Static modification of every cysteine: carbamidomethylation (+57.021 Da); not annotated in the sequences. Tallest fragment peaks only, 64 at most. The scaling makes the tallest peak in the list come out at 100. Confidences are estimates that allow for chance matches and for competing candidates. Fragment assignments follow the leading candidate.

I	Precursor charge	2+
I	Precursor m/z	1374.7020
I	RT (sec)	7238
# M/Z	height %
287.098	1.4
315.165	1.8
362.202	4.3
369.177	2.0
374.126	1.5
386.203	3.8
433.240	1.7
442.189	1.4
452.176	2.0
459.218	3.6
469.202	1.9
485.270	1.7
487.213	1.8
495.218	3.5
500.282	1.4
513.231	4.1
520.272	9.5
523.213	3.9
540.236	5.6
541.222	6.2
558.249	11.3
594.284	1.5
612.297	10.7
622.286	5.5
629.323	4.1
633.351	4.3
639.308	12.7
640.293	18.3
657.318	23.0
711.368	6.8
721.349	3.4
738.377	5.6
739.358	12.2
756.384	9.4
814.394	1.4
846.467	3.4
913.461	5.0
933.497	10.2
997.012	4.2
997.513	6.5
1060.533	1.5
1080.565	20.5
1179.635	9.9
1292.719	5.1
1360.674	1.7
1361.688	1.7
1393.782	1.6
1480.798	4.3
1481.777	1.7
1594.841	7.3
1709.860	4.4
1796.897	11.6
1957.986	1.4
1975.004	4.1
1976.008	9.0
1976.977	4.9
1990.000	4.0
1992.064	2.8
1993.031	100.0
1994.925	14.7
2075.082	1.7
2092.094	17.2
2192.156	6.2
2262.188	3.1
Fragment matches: y4 = 362.202, y5 = 433.240, y6 = 520.272, y7 = 633.351, y9 = 846.467, y10 = 933.497, y11 = 1080.565, y12 = 1179.635, y13 = 1292.719, y15 = 1480.798, y16 = 1594.841, y17 = 1709.860, y18 = 1796.897, y20 = 1993.031, y20^2 = 997.012, y21 = 2092.094, y23 = 2262.188, b3 = 287.098, b4 = 374.126, b5 = 487.213, b6 = 558.249, b7 = 657.318, b8 = 756.384, y20-18 = 1975.004, y20-17 = 1976.008, b5-18 = 469.202, b6-18 = 540.236, b6-17 = 541.222, b7-18 = 639.308, b7-17 = 640.293, b8-18 = 738.377, b8-17 = 739.358, a5 = 459.218, a7 = 629.323, int(NSL) = 315.165, int(NSLA) = 386.203, int(PVSDN) = 513.231, y20^2 isotope = 997.513
Interpretation: GDNSLAVVPVSDNSTLVFSNVISASGAK
Probability: 99%
Chemical formula: C118H194N32O43
Calculated mass: 2747.3978 Da
Precursor error: -3.0 ppm
Explained intensity: 80%
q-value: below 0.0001
Source protein: Membrane-bound lysozyme inhibitor of C-type lysozyme (mliC, Q9I574)
Taxon: Pseudomonas aeruginosa
Measured neutral mass: 2747.389 Da

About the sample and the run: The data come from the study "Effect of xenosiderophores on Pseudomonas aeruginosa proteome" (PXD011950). The sample derives from Pseudomonas aeruginosa PAO1. The study asks how Pseudomonas aeruginosa changes its proteome when it senses siderophores made by other microbes (xenosiderophores). PAO1 was grown under iron starvation with or without different xenosiderophores, and cell lysates were analysed by shotgun proteomics in biological triplicates. The sample: strain: PAO1; material: cell lysate; medium: iron-starvation medium. The digestion used trypsin. The measurements were made on Q Exactive.